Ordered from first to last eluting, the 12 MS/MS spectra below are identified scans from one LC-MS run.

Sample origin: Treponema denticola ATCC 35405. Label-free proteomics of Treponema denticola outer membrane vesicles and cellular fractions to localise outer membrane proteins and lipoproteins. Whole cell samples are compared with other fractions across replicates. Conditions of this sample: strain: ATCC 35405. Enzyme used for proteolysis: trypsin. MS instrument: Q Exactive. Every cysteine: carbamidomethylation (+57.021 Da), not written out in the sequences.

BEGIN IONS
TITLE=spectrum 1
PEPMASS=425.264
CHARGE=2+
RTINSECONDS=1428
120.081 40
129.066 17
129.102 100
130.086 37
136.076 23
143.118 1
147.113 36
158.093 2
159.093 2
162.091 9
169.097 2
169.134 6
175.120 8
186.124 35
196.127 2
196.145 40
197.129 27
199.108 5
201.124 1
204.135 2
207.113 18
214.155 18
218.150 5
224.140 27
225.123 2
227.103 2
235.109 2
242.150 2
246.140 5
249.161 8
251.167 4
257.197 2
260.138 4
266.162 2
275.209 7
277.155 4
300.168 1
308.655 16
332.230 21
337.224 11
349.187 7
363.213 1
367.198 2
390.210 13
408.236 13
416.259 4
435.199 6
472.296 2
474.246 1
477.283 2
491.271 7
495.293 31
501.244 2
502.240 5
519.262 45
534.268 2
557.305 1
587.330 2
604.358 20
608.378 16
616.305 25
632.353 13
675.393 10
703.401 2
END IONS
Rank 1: QIIYGKK, probability 0.99
Theoretical neutral mass: 848.5120 Da
Protein: Pyruvate, phosphate dikinase (TDE_0844, Q73PF5)
Order not shown by the fragments: Q1-I2
Marked peaks:
147.113  y1
275.209  y2
332.230  y3
495.293  y4
608.378  y5
242.150  b2
129.102  y1-H2O
130.086  y1-NH3
257.197  y2-H2O
477.283  y4-H2O
224.140  b2-H2O
225.123  b2-NH3
337.224  b3-H2O
557.305  b5-H2O
214.155  a2
416.259  precursor-H2O(2+)
349.187  int(YGK)
136.076  immonium Y

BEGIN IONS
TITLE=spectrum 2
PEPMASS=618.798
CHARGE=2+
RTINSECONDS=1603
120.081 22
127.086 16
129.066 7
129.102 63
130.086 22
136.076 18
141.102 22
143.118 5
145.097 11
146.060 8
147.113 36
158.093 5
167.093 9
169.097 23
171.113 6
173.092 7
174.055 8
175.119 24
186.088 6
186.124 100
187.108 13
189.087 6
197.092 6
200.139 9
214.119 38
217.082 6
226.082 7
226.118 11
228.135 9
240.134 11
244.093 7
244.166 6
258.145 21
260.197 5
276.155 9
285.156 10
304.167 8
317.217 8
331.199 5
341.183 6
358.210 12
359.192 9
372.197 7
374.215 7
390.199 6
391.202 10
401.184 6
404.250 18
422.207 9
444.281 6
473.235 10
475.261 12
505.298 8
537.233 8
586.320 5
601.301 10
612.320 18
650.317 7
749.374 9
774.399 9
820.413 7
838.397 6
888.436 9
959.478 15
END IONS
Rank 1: NVANSTLDM[Oxidation]QK, probability 0.99
Theoretical neutral mass: 1235.5816 Da
Protein: Methyl-accepting chemotaxis protein (TDE_0640, Q73Q04)
Order not shown by the fragments: N1-V2, S5-T6, M9-Q10
Marked peaks:
147.113  y1
422.207  y3
537.233  y4
650.317  y5
838.397  y7
214.119  b2
285.156  b3
129.102  y1-H2O
130.086  y1-NH3
258.145  y2-NH3
358.210  y3-CH4SO
473.235  y4-CH4SO
586.320  y5-CH4SO
774.399  y7-CH4SO
888.436  y8-CH4SO
959.478  y9-CH4SO
197.092  b2-NH3
186.124  a2

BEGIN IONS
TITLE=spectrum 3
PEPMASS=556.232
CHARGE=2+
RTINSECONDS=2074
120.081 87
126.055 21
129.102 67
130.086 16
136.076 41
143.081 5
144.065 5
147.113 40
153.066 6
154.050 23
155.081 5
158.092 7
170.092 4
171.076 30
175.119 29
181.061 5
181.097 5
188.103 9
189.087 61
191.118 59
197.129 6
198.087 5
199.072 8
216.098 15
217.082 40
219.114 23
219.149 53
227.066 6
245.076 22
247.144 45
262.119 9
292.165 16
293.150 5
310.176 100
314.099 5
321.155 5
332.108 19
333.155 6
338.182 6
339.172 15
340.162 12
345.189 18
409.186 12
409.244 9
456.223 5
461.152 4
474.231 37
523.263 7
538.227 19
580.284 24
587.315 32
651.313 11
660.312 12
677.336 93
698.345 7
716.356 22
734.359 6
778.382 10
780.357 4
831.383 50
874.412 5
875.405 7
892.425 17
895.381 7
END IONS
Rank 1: SEDEIESM[Oxidation]R, probability 0.99
Theoretical neutral mass: 1110.4499 Da
Protein: DNA-directed RNA polymerase subunit alpha (rpoA, Q73PK8)
Order not shown by the fragments: S1-E2, S7-M8
Marked peaks:
175.119  y1
409.186  y3
538.227  y4
651.313  y5
780.357  y6
895.381  y7
217.082  b2
332.108  b3
461.152  b4
158.092  y1-NH3
345.189  y3-CH4SO
474.231  y4-CH4SO
587.315  y5-CH4SO
716.356  y6-CH4SO
831.383  y7-CH4SO
199.072  b2-H2O
314.099  b3-H2O
189.087  a2

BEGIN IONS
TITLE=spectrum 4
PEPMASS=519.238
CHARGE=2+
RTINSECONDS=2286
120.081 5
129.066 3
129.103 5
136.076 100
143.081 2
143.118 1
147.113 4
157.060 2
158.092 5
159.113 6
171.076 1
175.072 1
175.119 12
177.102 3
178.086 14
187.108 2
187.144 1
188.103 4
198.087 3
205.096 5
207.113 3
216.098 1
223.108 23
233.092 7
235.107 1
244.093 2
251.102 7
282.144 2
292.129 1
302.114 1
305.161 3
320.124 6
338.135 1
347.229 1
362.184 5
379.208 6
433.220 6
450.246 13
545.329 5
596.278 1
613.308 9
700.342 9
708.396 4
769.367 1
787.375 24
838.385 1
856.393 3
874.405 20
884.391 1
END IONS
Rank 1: YSSSYAGFR, probability 0.99
Theoretical neutral mass: 1036.4614 Da
Protein: TPR domain protein (TDE_2078, Q73KY9)
Order not shown by the fragments: G7-F8
Marked peaks:
175.119  y1
379.208  y3
450.246  y4
613.308  y5
700.342  y6
787.375  y7
874.405  y8
251.102  b2
338.135  b3
158.092  y1-NH3
305.161  y2-NH3
362.184  y3-NH3
433.220  y4-NH3
596.278  y5-NH3
769.367  y7-H2O
856.393  y8-H2O
233.092  b2-H2O
320.124  b3-H2O
223.108  a2
129.066  int(AG)
157.060  int(SS-H2O)
175.072  int(SS)
177.102  int(GF-CO)
205.096  int(GF)
207.113  int(YA-CO)
235.107  int(YA)
292.129  int(YAG)
120.081  immonium F
136.076  immonium Y

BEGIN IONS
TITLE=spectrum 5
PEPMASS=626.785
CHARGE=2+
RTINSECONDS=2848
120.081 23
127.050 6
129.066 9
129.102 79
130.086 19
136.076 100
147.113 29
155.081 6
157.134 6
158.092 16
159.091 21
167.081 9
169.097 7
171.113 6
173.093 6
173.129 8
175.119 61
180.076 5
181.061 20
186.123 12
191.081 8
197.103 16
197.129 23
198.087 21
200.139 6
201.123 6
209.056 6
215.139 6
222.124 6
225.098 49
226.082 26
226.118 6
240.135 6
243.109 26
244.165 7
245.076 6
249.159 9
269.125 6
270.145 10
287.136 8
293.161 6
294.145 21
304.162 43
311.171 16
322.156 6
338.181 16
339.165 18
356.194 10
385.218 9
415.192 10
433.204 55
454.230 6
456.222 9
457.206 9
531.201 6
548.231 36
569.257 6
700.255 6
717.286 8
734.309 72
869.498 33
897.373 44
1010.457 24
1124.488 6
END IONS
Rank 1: QNLYWDEER, probability 0.99
Theoretical neutral mass: 1251.5520 Da
Protein: OmpA family protein (TDE_0664, Q73PY1)
Order not shown by the fragments: Q1-N2
Marked peaks:
175.119  y1
304.162  y2
433.204  y3
548.231  y4
734.309  y5
897.373  y6
1010.457  y7
243.109  b2
356.194  b3
158.092  y1-NH3
287.136  y2-NH3
415.192  y3-H2O
531.201  y4-NH3
717.286  y5-NH3
225.098  b2-H2O
226.082  b2-NH3
338.181  b3-H2O
339.165  b3-NH3
245.076  int(DE)
136.076  immonium Y
159.091  immonium W

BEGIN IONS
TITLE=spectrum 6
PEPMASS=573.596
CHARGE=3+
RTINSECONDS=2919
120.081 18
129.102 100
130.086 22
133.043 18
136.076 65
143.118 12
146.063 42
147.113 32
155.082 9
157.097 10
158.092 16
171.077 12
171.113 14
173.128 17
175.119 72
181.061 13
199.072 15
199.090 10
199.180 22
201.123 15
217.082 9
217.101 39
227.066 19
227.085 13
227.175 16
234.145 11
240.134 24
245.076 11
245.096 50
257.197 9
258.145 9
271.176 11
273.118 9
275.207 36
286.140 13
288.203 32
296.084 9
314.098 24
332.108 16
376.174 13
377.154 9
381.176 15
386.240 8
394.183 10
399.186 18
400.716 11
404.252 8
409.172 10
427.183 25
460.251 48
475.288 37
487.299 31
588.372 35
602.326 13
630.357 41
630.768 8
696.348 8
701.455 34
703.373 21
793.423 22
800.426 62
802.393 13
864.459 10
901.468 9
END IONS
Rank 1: QQHPSMGCYGIGLDR, probability 0.90
Theoretical neutral mass: 1717.7665 Da
Protein: Proline--tRNA ligase (proS, Q73KJ8)
Order not shown by the fragments: Q1-H3, P4-C8, G10-I11, G12-D14
Marked peaks:
175.119  y1
460.251  y4
630.357  y6
793.423  y7
394.183  b3
158.092  y1-NH3
273.118  y2-NH3
376.174  b3-H2O
377.154  b3-NH3
286.140  int(GLD)
133.043  immonium C(cam)
136.076  immonium Y

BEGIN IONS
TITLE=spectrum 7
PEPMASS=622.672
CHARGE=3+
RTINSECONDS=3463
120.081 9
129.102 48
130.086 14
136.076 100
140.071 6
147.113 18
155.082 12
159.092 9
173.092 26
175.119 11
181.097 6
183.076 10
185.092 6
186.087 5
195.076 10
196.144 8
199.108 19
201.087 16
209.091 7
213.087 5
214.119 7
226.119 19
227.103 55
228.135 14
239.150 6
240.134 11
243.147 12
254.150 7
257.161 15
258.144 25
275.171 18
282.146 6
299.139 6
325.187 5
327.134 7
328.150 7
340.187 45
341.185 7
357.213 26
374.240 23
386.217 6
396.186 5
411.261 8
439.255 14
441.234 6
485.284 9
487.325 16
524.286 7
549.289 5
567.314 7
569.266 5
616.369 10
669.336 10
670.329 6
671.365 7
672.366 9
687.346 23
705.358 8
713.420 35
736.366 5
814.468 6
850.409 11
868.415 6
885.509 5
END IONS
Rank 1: EAVNKYYLATPEIVQK, probability 0.99
Theoretical neutral mass: 1864.9935 Da
Protein: Pyruvate ferredoxin/flavodoxin oxidoreductase family protein (TDE_0665, Q73PY0)
Order not shown by the fragments: E1-A2, V3-Y6
Marked peaks:
147.113  y1
275.171  y2
374.240  y3
487.325  y4
616.369  y5
713.420  y6
357.213  y6(2+)
814.468  y7
885.509  y8
201.087  b2
705.358  b6
868.415  b7
129.102  y1-H2O
130.086  y1-NH3
257.161  y2-H2O
258.144  y2-NH3
183.076  b2-H2O
282.146  b3-H2O
396.186  b4-H2O
524.286  b5-H2O
687.346  b6-H2O
850.409  b7-H2O
173.092  a2
181.097  int(TP-H2O)
199.108  int(TP)
209.091  int(PE-H2O)
214.119  int(VN)
227.103  int(PE)
228.135  int(VQ)
243.147  int(NK)
299.139  int(YY-CO)
327.134  int(YY)
328.150  int(TPE)
340.187  int(PEI)
439.255  int(PEIV)
441.234  int(TPEI)
567.314  int(PEIVQ)
136.076  immonium Y

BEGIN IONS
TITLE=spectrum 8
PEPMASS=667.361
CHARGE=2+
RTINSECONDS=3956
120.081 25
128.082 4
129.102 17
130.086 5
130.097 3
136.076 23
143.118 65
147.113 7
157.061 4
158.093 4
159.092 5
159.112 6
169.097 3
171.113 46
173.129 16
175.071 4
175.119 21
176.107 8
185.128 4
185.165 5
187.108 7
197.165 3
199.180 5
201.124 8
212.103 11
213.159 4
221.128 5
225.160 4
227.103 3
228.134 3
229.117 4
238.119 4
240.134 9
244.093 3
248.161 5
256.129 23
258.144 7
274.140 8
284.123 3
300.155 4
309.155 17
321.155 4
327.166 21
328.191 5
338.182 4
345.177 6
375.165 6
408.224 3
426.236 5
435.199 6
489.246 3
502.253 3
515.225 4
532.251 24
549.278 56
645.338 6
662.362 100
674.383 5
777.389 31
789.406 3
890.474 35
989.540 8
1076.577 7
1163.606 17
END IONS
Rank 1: AVSSVLDIPNYR, probability 0.99
Theoretical neutral mass: 1332.7038 Da
Protein: Nitroreductase family protein (TDE_0708, Q73PT8)
Order not shown by the fragments: A1-V2, P9-N10
Marked peaks:
175.119  y1
338.182  y2
549.278  y4
662.362  y5
777.389  y6
890.474  y7
989.540  y8
1076.577  y9
1163.606  y10
171.113  b2
258.144  b3
345.177  b4
158.093  y1-NH3
321.155  y2-NH3
435.199  y3-NH3
532.251  y4-NH3
645.338  y5-NH3
240.134  b3-H2O
327.166  b4-H2O
426.236  b5-H2O
143.118  a2
157.061  int(SS-H2O)
159.112  int(VS-CO)
169.097  int(VS-H2O)
175.071  int(SS)
185.165  int(VL-CO)
187.108  int(VS)
201.124  int(LD-CO)
212.103  int(PN)
213.159  int(VL)
229.117  int(LD)
256.129  int(VSS-H2O)
274.140  int(VSS)
375.165  int(PNY)
136.076  immonium Y

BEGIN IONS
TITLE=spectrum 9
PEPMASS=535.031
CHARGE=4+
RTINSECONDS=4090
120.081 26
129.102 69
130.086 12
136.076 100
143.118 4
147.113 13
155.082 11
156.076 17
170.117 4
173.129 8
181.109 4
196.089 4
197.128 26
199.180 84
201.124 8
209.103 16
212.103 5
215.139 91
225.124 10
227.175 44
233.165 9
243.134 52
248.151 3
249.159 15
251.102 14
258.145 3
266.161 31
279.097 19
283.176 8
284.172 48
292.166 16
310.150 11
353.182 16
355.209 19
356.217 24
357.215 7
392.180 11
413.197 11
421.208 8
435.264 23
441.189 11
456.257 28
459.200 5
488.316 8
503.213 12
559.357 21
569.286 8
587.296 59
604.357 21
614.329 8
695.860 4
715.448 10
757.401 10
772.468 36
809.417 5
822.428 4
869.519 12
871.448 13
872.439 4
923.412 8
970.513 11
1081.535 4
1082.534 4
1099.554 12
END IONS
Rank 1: ILELYDYKEVNGIMTAHK, probability 0.99
Theoretical neutral mass: 2136.0925 Da
Protein: Uncharacterized protein TP-0789 domain-containing protein (TDE_0468, Q73QH5)
Order not shown by the fragments: L4-D6, G12-I13
Marked peaks:
147.113  y1
284.172  y2
355.209  y3
456.257  y4
587.296  y5
757.401  y7
871.448  y8
970.513  y9
1099.554  y10
614.329  y11(2+)
695.860  y12(2+)
227.175  b2
356.217  b3
129.102  y1-H2O
130.086  y1-NH3
266.161  y2-H2O
569.286  y5-H2O
1081.535  y10-H2O
1082.534  y10-NH3
199.180  a2
181.109  int(AH-CO)
209.103  int(AH)
215.139  int(LE-CO)
225.124  int(LE-H2O)
243.134  int(LE)
251.102  int(YD-CO)
258.145  int(KE)
279.097  int(YD)
292.166  int(YK)
310.150  int(TAH)
357.215  int(KEV)
392.180  int(LYD)
421.208  int(YKE)
441.189  int(MTAH)
136.076  immonium Y

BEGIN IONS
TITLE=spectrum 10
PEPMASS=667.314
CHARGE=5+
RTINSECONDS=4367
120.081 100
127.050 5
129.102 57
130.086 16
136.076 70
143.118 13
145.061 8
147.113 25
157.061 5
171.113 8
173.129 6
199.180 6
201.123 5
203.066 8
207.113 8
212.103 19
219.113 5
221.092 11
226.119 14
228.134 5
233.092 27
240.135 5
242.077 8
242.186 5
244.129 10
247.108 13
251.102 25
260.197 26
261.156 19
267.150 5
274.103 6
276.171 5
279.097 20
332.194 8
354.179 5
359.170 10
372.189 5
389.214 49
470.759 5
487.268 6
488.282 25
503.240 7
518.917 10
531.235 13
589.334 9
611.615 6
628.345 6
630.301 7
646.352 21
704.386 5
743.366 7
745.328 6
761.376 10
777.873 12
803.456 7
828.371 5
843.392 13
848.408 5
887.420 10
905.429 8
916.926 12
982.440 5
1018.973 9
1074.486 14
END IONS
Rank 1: YDPNFKLEDKDMHQAMFFGLGSDGTVGANK, probability 0.90
Theoretical neutral mass: 3331.5278 Da
Protein: Pyruvate ferredoxin/flavodoxin oxidoreductase family protein (TDE_0665, Q73PY0)
Order not shown by the fragments: Y1-D2, P3-A15, F17-L20
Marked peaks:
147.113  y1
261.156  y2
332.194  y3
389.214  y4
488.282  y5
589.334  y6
646.352  y7
761.376  y8
848.408  y9
905.429  y10
279.097  b2
916.926  b15(2+)
611.615  b15(3+)
982.440  b16(2+)
129.102  y1-H2O
130.086  y1-NH3
244.129  y2-NH3
372.189  y4-NH3
628.345  y7-H2O
743.366  y8-H2O
887.420  y10-H2O
777.873  y16-NH3(2+)
251.102  a2
127.050  int(GS-H2O)
143.118  int(GL-CO)
145.061  int(GS)
171.113  int(GL)
173.129  int(TV-CO)
201.123  int(TV)
203.066  int(SD)
212.103  int(PN)
228.134  int(GLG)
242.186  int(KL)
274.103  int(DGT)
276.171  int(FK)
359.170  int(PNF)
487.268  int(PNFK)
120.081  immonium F
136.076  immonium Y

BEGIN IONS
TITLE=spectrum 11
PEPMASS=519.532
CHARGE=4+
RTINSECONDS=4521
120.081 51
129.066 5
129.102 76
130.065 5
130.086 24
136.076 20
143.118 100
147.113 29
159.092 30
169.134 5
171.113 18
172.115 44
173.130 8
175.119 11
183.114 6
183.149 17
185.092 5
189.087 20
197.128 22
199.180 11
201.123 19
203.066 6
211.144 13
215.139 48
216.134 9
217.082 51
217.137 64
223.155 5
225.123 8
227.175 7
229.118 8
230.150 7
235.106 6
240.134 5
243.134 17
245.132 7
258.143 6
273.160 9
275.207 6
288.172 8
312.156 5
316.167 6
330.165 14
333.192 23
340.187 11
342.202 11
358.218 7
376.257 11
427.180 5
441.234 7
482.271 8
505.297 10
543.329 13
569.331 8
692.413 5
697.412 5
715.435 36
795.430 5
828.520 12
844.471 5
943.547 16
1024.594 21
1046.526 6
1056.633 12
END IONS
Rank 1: MIELSDFSKPIRDPIWK, probability 0.90
Theoretical neutral mass: 2074.0921 Da
Protein: HD/PDEase domain-containing protein (TDE_1407, Q73MV0)
Order not shown by the fragments: M1-I2, E3-K9, P10-D13, P14-I15
Marked peaks:
147.113  y1
333.192  y2
543.329  y4
1024.594  y8
342.202  y8(3+)
245.132  b2
129.102  y1-H2O
130.086  y1-NH3
316.167  y2-NH3
217.137  a2
312.156  int(ELS-H2O)
330.165  int(ELS)
482.271  int(PIRD)
692.413  int(PIRDPI)
120.081  immonium F
159.092  immonium W

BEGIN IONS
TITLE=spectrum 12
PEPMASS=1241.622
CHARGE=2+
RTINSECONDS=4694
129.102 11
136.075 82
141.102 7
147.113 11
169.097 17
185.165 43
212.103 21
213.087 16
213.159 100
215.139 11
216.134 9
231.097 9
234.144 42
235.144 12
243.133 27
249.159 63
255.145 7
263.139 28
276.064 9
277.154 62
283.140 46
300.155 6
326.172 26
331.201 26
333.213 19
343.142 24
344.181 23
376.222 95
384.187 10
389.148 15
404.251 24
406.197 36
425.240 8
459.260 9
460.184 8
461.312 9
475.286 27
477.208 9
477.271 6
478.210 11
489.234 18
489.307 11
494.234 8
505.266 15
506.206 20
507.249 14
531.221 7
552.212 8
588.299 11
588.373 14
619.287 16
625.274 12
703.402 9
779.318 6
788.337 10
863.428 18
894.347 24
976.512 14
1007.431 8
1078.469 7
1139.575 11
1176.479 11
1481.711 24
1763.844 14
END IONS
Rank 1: IVYLETPANPNMYLCDIAAVSK, probability 0.99
Theoretical neutral mass: 2481.2284 Da
Protein: L-methionine gamma-lyase (megL, Q73KL7)
Order not shown by the fragments: I1-V2, E5-T6, P7-N9, P10-M12
Marked peaks:
147.113  y1
234.144  y2
333.213  y3
404.251  y4
475.286  y5
588.373  y6
703.402  y7
863.428  y8
976.512  y9
1139.575  y10
1481.711  y13
1763.844  y16
213.159  b2
376.222  b3
489.307  b4
129.102  y1-H2O
216.134  y2-H2O
185.165  a2
461.312  a4
141.102  int(PA-CO)
169.097  int(PA)
212.103  int(NP)
213.087  int(ET-H2O)
215.139  int(LE-CO)
231.097  int(ET)
235.144  int(VY-CO)
243.133  int(LE)
249.159  int(YL-CO)
263.139  int(VY)
276.064  int(CD)
277.154  int(YL)
283.140  int(PAN)
300.155  int(DIA)
326.172  int(LET-H2O)
343.142  int(PNM)
344.181  int(LET)
384.187  int(TPAN)
389.148  int(LCD)
406.197  int(YLE)
460.184  int(CDIA)
494.234  int(PANPN)
505.266  int(VYLE)
506.206  int(PNMY)
552.212  int(YLCD)
619.287  int(PNMYL)
625.274  int(PANPNM)
779.318  int(PNMYLC)
136.075  immonium Y